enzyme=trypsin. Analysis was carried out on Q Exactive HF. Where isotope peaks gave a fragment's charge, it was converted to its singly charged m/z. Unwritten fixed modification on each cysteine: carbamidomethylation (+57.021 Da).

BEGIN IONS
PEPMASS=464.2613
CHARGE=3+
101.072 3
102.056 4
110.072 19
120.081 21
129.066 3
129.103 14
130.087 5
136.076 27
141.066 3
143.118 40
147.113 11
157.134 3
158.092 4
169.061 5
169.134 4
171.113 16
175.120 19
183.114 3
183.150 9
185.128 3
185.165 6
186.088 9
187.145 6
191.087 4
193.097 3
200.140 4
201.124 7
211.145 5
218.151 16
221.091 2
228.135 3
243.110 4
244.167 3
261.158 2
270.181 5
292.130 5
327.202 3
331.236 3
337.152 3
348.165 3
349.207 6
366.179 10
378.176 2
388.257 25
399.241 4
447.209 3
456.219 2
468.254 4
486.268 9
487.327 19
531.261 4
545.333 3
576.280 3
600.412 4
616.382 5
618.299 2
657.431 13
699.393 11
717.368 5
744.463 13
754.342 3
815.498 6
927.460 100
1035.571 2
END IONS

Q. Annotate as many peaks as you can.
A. 147.113: y1+ +K, 218.151: y2+ +A, 331.236: y3+ +I, 388.257: y4+ +G, 487.327: y5+ +V, 244.167: y5++, 600.412: y6+ +L, 657.431: y7+ +G, 744.463: y8+ +S, 815.498: y9+ +A, 171.113: b2+ +AV, 228.135: b3+ +G, 576.280: b6+ +QGY, 129.103: y1-H2O+, 130.087: y1-NH3+, 201.124: y2-NH3+, 143.118: a2+, 200.140: a3+, 243.110: int. GQG, 270.181: int. GLV, 292.130: int. GYA, 327.202: int. GLVG, 101.072: Q immonium, 136.076: Y immonium

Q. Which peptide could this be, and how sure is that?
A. AVGQGYASGLVGIAK
Certainty: confident, 99%